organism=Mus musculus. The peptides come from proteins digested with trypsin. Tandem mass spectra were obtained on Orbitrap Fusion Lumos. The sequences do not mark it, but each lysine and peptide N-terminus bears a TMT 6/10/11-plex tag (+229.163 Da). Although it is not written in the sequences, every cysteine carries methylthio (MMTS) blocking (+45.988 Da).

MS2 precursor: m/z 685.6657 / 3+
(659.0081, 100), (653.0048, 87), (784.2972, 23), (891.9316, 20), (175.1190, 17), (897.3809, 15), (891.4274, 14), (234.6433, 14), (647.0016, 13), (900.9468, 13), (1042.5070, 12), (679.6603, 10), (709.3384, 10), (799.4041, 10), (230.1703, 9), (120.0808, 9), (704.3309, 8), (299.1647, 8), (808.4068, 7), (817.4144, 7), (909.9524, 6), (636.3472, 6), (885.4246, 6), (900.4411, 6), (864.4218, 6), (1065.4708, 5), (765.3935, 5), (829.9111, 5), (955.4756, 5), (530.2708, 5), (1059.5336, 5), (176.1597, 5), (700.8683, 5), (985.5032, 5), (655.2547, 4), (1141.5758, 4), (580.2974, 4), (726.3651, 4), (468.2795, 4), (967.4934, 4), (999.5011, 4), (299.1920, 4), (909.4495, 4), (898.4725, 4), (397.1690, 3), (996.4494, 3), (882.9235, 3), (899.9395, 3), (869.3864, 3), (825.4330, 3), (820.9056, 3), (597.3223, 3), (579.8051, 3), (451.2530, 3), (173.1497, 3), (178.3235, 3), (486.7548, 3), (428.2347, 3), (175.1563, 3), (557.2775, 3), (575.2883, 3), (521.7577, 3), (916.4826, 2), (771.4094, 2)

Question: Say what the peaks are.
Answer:
mz,ion
120.0808,imm. F
175.1190,y1+
230.1703,tag ion
234.6433,y3++
299.1647,y4++
397.1690,b1+
428.2347,b2-H3PO4+
451.2530,y3-NH3+
468.2795,y3+
486.7548,y7++
521.7577,y8-NH3++
530.2708,y8++
557.2775,b3-H3PO4+
579.8051,y9++
580.2974,y4-NH3+
597.3223,y4+
636.3472,y10++
653.0048,prec-H3PO4+++
655.2547,b3+
679.6603,prec-H2O+++
700.8683,y11++
709.3384,y5-NH3+
726.3651,y5+
765.3935,y12++
784.2972,b4+
799.4041,b5-H3PO4+
808.4068,y6-NH3+
820.9056,y13-H2O++
825.4330,y6+
829.9111,y13++
869.3864,a5+
897.3809,b5+
898.4725,b6-H3PO4+
955.4756,y7-NH3+
985.5032,b7-H3PO4+
996.4494,b6+
1042.5070,y8-NH3+
1059.5336,y8+
1065.4708,b7-H2O+
1141.5758,y9-NH3+

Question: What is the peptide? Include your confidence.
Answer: S[Phospho]EEEIVSFVEEHRR
Match probability: 99%

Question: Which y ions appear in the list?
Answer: y1, y3, y4, y5, y6, y7, y8, y9, y10, y11, y12 and y13.